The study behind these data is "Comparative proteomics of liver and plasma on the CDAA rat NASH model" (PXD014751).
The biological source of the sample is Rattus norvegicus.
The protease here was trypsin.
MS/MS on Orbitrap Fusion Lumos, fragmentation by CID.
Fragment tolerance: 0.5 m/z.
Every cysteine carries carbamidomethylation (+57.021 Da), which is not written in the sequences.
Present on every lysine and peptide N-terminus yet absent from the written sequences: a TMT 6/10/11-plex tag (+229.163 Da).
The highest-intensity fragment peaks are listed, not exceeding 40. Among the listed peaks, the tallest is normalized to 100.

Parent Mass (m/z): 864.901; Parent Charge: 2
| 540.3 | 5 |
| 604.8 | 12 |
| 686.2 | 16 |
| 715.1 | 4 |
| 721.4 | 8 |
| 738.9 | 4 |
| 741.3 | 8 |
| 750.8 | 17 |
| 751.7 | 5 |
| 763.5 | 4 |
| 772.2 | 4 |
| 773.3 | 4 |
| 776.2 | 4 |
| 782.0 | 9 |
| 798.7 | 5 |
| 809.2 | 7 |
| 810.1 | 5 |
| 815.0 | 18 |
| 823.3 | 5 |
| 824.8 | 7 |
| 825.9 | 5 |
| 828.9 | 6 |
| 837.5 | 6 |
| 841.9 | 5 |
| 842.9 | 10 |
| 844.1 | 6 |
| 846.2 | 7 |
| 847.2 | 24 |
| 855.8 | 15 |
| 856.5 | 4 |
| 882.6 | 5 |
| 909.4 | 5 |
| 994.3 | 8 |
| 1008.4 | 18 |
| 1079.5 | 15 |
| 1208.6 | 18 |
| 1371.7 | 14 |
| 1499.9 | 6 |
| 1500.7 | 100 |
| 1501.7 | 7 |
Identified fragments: y(6)+ = 721.4, b(5)+ = 909.4, b(6)+ +V = 1008.4, b(7)+ +A = 1079.5, b(8)+ +E = 1208.6, b(10)+ +YE = 1500.7, b(9)+ or y(11)+ = 1371.7, p-H2O++ = 855.8, b(10)+ isotope = 1501.7
Top candidate: QCDEFVAEYEPL - 0.98
Mods: only the fixed ones; Chemical formula: C74[13C]4H114N15[15N]O26S; Protein match: Prosaposin (Psap, P10960); Cleavage: one end was not made by the enzyme; Residues the ladder does not order: Q1-F5, Y9-E10, P11-L12